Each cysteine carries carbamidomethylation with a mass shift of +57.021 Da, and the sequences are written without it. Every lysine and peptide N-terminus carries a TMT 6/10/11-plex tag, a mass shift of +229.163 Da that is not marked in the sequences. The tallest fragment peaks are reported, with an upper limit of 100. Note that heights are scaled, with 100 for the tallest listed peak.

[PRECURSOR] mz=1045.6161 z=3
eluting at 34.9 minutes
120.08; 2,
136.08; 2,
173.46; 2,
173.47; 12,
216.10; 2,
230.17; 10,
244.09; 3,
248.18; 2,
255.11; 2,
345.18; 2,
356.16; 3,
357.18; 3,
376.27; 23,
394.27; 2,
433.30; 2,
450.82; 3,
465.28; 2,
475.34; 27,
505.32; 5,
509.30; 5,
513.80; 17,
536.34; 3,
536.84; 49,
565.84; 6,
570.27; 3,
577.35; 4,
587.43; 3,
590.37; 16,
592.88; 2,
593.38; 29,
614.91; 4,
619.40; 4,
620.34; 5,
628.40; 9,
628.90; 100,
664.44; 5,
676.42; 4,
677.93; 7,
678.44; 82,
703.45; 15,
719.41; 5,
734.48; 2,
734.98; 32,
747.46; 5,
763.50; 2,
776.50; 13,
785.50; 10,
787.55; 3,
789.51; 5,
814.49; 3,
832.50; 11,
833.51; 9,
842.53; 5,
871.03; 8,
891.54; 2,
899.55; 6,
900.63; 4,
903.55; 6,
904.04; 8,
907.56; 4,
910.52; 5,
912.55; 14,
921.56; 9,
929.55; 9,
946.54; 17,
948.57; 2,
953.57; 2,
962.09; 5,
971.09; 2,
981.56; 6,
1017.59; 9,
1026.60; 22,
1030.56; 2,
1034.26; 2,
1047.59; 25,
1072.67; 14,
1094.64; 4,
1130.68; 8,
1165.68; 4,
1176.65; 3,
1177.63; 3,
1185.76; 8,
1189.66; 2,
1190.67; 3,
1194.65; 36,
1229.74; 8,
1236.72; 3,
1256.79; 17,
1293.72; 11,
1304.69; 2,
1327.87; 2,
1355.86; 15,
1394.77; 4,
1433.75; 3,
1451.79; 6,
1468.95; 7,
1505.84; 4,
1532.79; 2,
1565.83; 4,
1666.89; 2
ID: KSILGDIAVLTNGTVFTNELDVK, probability 99%
PTMs: only the fixed ones
Formula: C133[13C]12H243N30[15N]3O42
Calculated monoisotopic mass: 3133.8207 Da
Intensity explained: 73%
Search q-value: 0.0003
Protein match: Mitochondrial heat shock protein 60-like protein (CTHT_0006080, G0RYB3)
Residues whose order the peaks leave open: S2-I3, G5-D6
Marked peaks: b8++ = 628.90, b9++ = 678.44, b6++ = 536.84, y8 = 1194.65, b10++ = 734.98, b7++ = 593.38, y2 = 475.34, y7 = 1047.59, y1 = 376.27, b8 = 1256.79, y6 = 946.54, y3 = 590.37, b9 = 1355.86, y4 = 703.45, b6 = 1072.67, b14-H2O++ = 912.55, b11-H2O++ = 776.50, y5 = 832.50, y9 = 1293.72, whole tag = 230.17, b11++ = 785.50, b14++ = 921.56, b12-H2O++ = 833.51, b13++ = 871.03, b7 = 1185.76, b10 = 1468.95, y11 = 1451.79, b12++ = 842.53, b15-H2O++ = 962.09, y10 = 1394.77, b4 = 900.63, y12 = 1565.83, b3 = 787.55, b1 = 587.43, int. NEL = 357.18, y5-H2O = 814.49, b4++ = 450.82, int. NE = 244.09, y8-H2O = 1176.65, y8-NH3 = 1177.63, int. TN = 216.10, imm. F = 120.08, y7-NH3 = 1030.56, b15++ = 971.09, y13 = 1666.89, b3++ = 394.27, a9 = 1327.87

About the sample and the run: The sample is from Thermochaetoides thermophila. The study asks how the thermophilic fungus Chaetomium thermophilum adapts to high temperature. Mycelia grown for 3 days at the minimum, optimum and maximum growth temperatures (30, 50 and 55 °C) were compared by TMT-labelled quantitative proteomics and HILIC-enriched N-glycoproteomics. Experimental condition: strain: CGMCC 3.17990; material: mycelium; medium: CCM medium; time: 3 days growth; temperature: 30, 50 and 55 °C mixed in one TMT set; fraction: 18. The proteins underwent trypsin digestion. Setup: Q Exactive Plus, HCD.